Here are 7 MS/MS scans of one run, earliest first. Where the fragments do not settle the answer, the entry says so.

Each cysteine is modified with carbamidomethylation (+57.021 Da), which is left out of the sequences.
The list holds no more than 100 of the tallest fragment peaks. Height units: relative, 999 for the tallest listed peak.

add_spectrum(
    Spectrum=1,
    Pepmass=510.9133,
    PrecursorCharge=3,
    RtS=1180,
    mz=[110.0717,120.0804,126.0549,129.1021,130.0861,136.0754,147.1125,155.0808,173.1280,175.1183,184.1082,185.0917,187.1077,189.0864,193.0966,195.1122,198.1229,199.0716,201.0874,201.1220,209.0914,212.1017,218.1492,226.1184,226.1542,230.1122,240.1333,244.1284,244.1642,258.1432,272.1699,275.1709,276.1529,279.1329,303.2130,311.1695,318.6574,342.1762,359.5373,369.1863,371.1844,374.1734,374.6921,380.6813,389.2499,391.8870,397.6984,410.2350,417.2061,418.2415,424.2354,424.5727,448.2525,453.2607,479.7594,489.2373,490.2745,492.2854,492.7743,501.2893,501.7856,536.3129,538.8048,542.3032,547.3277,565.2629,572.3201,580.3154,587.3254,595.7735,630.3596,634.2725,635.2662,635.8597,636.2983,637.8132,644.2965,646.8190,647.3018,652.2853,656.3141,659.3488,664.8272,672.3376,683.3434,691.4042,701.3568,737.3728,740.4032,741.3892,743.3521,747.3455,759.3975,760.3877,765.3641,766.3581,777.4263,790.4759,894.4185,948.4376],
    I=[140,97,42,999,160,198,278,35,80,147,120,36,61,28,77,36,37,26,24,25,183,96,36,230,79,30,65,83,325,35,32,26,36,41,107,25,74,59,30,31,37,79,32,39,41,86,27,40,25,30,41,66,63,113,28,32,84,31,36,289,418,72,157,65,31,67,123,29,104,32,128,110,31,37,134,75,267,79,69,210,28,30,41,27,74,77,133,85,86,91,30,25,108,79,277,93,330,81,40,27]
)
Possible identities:
- YRGMGSIEAM[+15.9949]DRK isolated at M+1 [near certain, 99%]
Chemical formula: C62H104N20O21S2
Calculated mass: 1528.7126 Da
Explained intensity: 31%
Bonds covered: 7 of 12
Protein match: Inosine-5'-monophosphate dehydrogenase (A0A7M7T9R4)
Location: 417-429
Labelled peaks:
y1-H2O: 129.1021
y1-NH3: 130.0861
Y immonium: 136.0754
y1: 147.1125
y2: 303.2130
y5 2+: 318.6574
y6-H2O 2+: 374.1734
y3: 418.2415
b5: 565.2629
b6-H2O: 634.2725
b6-NH3: 635.2662
b6: 652.2853
y6-CH4SO: 701.3568
a7: 737.3728
y6-H2O: 747.3455
b7: 765.3641
b8: 894.4185
b9-NH3: 948.4376

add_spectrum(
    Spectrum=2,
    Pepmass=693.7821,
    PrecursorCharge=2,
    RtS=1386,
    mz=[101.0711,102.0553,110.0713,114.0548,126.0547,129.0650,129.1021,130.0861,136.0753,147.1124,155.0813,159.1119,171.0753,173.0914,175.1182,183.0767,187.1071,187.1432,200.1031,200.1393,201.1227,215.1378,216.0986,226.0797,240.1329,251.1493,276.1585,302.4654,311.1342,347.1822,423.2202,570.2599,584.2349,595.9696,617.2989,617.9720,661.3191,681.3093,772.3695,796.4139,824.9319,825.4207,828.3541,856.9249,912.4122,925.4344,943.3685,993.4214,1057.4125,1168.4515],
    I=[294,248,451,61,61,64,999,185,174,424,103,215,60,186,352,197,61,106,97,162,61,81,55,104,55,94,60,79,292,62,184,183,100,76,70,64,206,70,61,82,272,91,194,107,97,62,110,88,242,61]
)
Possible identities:
- EAQNDEEM[+15.9949]FEK isolated at M+1 [near certain, 99%]
Chemical formula: C56H84N14O25S
Calculated mass: 1384.5453 Da
Explained intensity: 50%
Bonds covered: 7 of 10
Protein match: Fatty acid synthase (100121447, A0A7M7GC03)
Location: 2293-2303
Labelled peaks:
Q immonium: 101.0711
a1: 102.0553
y1-H2O: 129.1021
y1-NH3: 130.0861
y1: 147.1124
a2: 173.0914
b2-H2O: 183.0767
y2: 276.1585
b3-H2O: 311.1342
y3: 423.2202
y4: 570.2599
y9-H2O 2+: 584.2349
y6: 828.3541
y7: 943.3685
y8: 1057.4125
y9-NH3: 1168.4515

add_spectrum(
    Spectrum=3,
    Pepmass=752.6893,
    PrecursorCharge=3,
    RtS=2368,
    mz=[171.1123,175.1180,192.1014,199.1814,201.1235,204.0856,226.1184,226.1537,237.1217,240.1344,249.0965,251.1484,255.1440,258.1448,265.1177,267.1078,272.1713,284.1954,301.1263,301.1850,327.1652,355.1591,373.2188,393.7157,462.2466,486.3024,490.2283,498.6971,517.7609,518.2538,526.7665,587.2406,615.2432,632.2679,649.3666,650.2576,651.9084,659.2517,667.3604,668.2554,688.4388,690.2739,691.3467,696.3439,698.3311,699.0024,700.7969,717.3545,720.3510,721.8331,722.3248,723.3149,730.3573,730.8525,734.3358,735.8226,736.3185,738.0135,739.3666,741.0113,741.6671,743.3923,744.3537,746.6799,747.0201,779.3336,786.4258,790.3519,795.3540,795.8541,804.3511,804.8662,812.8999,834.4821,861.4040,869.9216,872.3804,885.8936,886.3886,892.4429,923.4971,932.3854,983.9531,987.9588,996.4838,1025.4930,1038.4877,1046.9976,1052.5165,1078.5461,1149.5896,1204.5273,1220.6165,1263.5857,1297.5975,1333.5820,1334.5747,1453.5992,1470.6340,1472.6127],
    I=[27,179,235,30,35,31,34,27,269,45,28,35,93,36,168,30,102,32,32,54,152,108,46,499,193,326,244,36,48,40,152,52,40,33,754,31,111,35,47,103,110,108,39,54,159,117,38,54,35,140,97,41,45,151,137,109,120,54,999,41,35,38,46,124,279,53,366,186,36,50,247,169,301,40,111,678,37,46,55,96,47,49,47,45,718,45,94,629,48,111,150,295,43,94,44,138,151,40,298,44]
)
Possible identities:
- YTN[-17.0265]GVNFPGRDEHHYITPR [likely, 65%]
- YTNGVN[-17.0265]FPGRDEHHYITPR [long shot, 5%]
- none of these [long shot, 30%]
Labelled peaks (first sequence):
y1: 175.1180
a2: 237.1217
internal EH-H2O: 249.0965
y2-NH3: 255.1440
b2: 265.1177
internal EH: 267.1078
y2: 272.1713
internal HY: 301.1263
internal TN[-17.0265]GV: 355.1591
y3: 373.2188
y6 2+: 393.7157
y7 2+: 462.2466
y4: 486.3024
y8-H2O 2+: 517.7609
y8-NH3 2+: 518.2538
y8 2+: 526.7665
b6-NH3: 615.2432
b6: 632.2679
y5: 649.3666
y18 3+: 698.3311
y12-H2O 2+: 730.3573
y12-NH3 2+: 730.8525
b13 2+: 735.8226
b13 2+ isotope: 736.3185
y12 2+: 739.3666
prec-H2O 3+: 746.6799
prec-NH3 3+: 747.0201
b7: 779.3336
y6: 786.4258
b14 2+: 804.3511
y13 2+: 812.8999
y14-NH3 2+: 861.4040
y14 2+: 869.9216
y17-NH3 2+: 987.9588
y17 2+: 996.4838
y18-NH3 2+: 1038.4877
y18 2+: 1046.9976
y8: 1052.5165
b11: 1204.5273
b12: 1333.5820
b12 isotope: 1334.5747
b13-NH3: 1453.5992
b13: 1470.6340

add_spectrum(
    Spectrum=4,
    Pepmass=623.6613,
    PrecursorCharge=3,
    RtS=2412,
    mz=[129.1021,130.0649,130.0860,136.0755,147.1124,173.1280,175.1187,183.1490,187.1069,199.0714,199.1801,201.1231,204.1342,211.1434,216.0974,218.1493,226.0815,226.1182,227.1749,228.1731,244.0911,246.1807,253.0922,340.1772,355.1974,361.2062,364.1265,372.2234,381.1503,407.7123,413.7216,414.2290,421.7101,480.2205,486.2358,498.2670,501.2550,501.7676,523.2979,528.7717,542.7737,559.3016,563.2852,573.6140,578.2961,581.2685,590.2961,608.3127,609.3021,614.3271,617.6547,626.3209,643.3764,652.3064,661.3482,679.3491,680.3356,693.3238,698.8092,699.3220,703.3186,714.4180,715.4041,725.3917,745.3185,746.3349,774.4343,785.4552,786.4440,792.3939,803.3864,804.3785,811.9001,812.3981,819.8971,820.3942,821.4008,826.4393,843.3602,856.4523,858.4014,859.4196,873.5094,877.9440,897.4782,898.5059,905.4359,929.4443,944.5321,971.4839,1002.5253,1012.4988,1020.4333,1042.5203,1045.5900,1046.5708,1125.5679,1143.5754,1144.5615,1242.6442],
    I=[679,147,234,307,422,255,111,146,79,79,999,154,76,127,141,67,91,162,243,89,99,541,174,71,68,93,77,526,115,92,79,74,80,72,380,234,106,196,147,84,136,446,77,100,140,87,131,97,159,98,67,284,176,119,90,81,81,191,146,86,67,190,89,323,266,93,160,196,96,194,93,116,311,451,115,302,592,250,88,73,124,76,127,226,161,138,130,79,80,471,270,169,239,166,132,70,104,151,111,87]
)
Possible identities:
- LIGREWTDATVQHDVK isolated at M+1 [near certain, 99%]
Chemical formula: C82H130N24O26
Calculated mass: 1866.9588 Da
Explained intensity: 48%
Bonds covered: 11 of 15
Protein match: Delta-aminolevulinic acid dehydratase (100120866, A0A7M7G5S9)
Location: 405-420
Labelled peaks:
y1-H2O: 129.1021
y1-NH3: 130.0860
y1: 147.1124
internal TV-CO: 173.1280
a2: 199.1801
internal TV: 201.1231
b2: 227.1749
y2: 246.1807
internal HD: 253.0922
y3: 361.2062
internal QHD: 381.1503
y7 2+: 413.7216
internal VQHD: 480.2205
y4: 498.2670
b10-H2O 2+: 563.2852
y5-H2O: 608.3127
y5-NH3: 609.3021
prec-NH3 3+: 617.6547
y5: 626.3209
y6: 725.3917
b14-NH3 2+: 803.3864
b14 2+: 811.9001
y14-H2O 2+: 812.3981
y14 2+: 821.4008
y7: 826.4393
b7: 856.4523
y15 2+: 877.9440
y8: 897.4782
b8: 971.4839
y9: 1012.4988
b9: 1042.5203
b10-H2O: 1125.5679
b10: 1143.5754
b11: 1242.6442

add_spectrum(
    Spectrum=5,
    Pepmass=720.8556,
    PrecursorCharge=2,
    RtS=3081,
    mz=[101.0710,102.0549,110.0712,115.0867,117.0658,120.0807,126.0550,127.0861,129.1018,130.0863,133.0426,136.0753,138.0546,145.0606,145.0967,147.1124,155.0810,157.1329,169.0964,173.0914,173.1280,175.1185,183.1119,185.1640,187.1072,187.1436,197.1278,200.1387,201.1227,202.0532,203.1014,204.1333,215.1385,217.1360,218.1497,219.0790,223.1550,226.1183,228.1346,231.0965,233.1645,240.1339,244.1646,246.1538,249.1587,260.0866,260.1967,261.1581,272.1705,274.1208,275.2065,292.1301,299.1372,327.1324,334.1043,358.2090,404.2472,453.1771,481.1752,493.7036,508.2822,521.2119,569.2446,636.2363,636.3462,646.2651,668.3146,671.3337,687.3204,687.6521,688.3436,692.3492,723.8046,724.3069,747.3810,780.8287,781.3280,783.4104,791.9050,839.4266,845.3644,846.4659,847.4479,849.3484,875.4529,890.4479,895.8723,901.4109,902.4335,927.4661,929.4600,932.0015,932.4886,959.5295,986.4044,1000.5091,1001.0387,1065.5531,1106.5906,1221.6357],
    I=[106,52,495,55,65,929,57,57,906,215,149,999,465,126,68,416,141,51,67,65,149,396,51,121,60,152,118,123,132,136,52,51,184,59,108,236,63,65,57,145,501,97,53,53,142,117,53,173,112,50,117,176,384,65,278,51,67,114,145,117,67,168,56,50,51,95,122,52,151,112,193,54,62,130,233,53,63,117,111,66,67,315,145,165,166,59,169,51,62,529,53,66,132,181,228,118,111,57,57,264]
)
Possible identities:
- AM[+15.9949]DFIVDDIEKK isolated at M+1 [near certain, 99%]
Chemical formula: C63H102N14O22S
Calculated mass: 1438.7014 Da
Explained intensity: 30%
Bonds covered: 8 of 11
Protein match: Uncharacterized protein (A0A7M7PW38)
Location: 195-206
Labelled peaks:
E immonium: 102.0549
F immonium: 120.0807
y1-H2O: 129.1018
y1-NH3: 130.0863
y1: 147.1124
b2-CH4SO: 155.0810
b2: 219.0790
y2: 275.2065
b3: 334.1043
y3: 404.2472
a4: 453.1771
b4: 481.1752
y6: 747.3810
y7: 846.4659
y8: 959.5295
y9: 1106.5906
y10: 1221.6357

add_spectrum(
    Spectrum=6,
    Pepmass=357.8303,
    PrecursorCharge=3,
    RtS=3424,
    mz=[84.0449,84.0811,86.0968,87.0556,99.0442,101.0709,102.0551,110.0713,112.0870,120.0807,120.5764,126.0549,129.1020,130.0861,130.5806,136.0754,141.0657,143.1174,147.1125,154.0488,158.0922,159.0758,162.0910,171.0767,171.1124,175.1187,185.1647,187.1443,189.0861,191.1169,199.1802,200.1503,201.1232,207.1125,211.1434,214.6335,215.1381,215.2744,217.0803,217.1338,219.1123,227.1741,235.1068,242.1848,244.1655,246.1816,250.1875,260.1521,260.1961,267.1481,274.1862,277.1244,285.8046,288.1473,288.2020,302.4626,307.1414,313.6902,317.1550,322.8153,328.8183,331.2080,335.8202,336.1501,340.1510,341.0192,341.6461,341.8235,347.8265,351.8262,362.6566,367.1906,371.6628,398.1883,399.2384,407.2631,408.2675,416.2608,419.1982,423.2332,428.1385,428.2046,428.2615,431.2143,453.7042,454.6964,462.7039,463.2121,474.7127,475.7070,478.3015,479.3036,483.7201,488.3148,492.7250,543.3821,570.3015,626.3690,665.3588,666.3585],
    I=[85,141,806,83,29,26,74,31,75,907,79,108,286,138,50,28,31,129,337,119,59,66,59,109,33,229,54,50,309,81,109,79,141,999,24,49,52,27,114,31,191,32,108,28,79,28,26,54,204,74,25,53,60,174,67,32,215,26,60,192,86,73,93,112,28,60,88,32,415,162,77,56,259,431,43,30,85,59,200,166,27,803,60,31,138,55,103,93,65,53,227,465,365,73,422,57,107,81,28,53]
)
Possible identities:
- SELEFPGVR with a calcium ion in place of two protons (+37.947 Da) (unlocalised) [very likely, 90%]
Labelled peaks:
E-H2O immonium: 84.0449
L/I immonium: 86.0968
E immonium: 102.0551
R-NH3 immonium: 112.0870
F immonium: 120.0807
y1-NH3: 158.0922
y1: 175.1187
a2: 189.0861
y4 2+: 214.6335
b2: 217.0803
y2: 274.1862
y7 3+: 285.8046
y8 3+: 328.8183
y3: 331.2080
prec-H2O 3+: 351.8262
y6-H2O 2+: 362.6566
y6 2+: 371.6628
y7-H2O 2+: 419.1982
y7 2+: 428.2046
y4: 428.2615
y8-H2O 2+: 483.7201
y8 2+: 492.7250

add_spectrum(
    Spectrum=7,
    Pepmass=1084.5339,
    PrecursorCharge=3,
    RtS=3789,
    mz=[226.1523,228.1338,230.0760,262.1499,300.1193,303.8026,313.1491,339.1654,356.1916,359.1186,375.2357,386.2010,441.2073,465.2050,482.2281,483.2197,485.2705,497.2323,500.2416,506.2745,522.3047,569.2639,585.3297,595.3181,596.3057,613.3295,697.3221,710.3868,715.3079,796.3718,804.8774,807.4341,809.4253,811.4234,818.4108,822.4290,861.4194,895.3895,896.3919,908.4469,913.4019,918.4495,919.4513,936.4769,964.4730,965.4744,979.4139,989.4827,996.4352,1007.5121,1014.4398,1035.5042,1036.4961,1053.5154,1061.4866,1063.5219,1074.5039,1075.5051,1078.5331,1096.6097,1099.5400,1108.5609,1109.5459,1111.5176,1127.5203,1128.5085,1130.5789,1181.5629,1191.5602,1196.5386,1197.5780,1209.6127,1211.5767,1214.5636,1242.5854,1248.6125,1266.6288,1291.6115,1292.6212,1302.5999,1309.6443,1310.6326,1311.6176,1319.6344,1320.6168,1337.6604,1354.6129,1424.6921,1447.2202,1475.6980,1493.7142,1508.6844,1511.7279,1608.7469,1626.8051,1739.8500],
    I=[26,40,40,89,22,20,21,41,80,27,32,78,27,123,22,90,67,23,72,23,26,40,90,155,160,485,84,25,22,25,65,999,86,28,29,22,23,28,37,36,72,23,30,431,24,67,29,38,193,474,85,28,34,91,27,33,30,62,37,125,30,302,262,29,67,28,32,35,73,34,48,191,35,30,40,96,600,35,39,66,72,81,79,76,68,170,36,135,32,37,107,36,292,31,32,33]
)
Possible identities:
- QVQSGLPTNQQQSETISSAGTTAEPSTFISR isolated at M+1 [near certain, 99%]
Chemical formula: C135H220N40O53
Calculated mass: 3249.5749 Da
Explained intensity: 71%
Bonds covered: 21 of 30
Labelled peaks:
b2: 228.1338
y2: 262.1499
internal PTN: 313.1491
b3-NH3: 339.1654
b3: 356.1916
y3: 375.2357
internal QSGL: 386.2010
internal PTNQ: 441.2073
b5-H2O: 482.2281
b5-NH3: 483.2197
b5: 500.2416
y4: 522.3047
internal PTNQQ: 569.2639
a6: 585.3297
b6-H2O: 595.3181
b6-NH3: 596.3057
b6: 613.3295
internal PTNQQQ: 697.3221
b7: 710.3868
y7: 807.4341
b8: 811.4234
b9-NH3: 908.4469
y8-NH3: 919.4513
y8: 936.4769
y9: 1007.5121
y20 2+: 1035.5042
b10-NH3: 1036.4961
b10: 1053.5154
prec-NH3 3+: 1078.5331
y21 2+: 1099.5400
y10: 1108.5609
y11: 1209.6127
y23-H2O 2+: 1211.5767
y12-H2O: 1248.6125
y12: 1266.6288
b12-NH3: 1292.6212
b12: 1309.6443
y25-H2O 2+: 1310.6326
y25 2+: 1319.6344
y13: 1337.6604
y14: 1424.6921
y15-H2O: 1493.7142
b14-NH3: 1508.6844
y15: 1511.7279
b15-H2O: 1608.7469
b16: 1739.8500

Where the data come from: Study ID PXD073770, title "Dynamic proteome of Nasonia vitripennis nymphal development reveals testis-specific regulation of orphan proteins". Species: Nasonia vitripennis. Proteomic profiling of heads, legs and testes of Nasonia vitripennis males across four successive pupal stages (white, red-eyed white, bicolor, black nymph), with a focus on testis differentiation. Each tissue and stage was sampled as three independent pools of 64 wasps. The enzyme used for digestion was trypsin. Instrument for these spectra: Q Exactive HF.